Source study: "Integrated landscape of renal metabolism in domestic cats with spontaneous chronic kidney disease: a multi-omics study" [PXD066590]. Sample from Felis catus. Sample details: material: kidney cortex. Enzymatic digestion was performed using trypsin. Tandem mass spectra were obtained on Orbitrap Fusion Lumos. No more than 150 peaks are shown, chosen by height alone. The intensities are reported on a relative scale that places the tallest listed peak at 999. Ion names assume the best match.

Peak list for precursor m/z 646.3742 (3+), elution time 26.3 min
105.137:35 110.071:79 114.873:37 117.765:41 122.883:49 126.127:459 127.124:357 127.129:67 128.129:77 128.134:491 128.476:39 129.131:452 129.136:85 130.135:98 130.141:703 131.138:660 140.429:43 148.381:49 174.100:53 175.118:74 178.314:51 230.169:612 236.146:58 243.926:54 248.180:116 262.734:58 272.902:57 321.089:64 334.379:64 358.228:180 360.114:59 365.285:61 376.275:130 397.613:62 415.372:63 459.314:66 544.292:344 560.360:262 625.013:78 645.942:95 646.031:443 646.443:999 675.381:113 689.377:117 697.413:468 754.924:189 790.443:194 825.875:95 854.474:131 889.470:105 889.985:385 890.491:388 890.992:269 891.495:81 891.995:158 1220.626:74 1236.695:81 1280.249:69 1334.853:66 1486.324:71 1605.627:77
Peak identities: y1 +K(+229.16) 376.275 | y3 +PS 560.360 | y4++ +K(+229.16) 459.314 | y9++ 697.413 | y10++ +N(+0.98) 754.924 | y11++ +A 790.443 | b1 +(+229.16)-Q 358.228 | b3 +AN(+0.98) 544.292 | b9++ 689.377 | cleaved tag 230.169 | tag reporter 126.127 | tag reporter 127.124 | tag reporter 127.129 | tag reporter 128.129 | tag reporter 128.134 | tag reporter 129.131 | tag reporter 129.136 | tag reporter 130.135 | tag reporter 130.141 | tag reporter 131.138
Assignment: (+229.16)-QAN(+0.98)GGAYQK(+229.16)PSK(+229.16)
Confidence: confident, 99%
Competing matches: nothing close
PTMs: a TMT 6/10/11-plex tag on the N-terminus, deamidation on N3, a TMT 6/10/11-plex tag on K9 and a TMT 6/10/11-plex tag on K12
Elemental formula: C77[13C]12H144N19[15N]3O25
Theoretical neutral mass: 1936.0987 Da
Mass error: +1.1 ppm
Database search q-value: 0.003
Protein match: Syndecan (SDC1, A0ABI7X3H0)
Protein positions: 340-351
Neutral mass: 1936.101 Da
Residues the ladder does not order: G4-Q8, P10-S11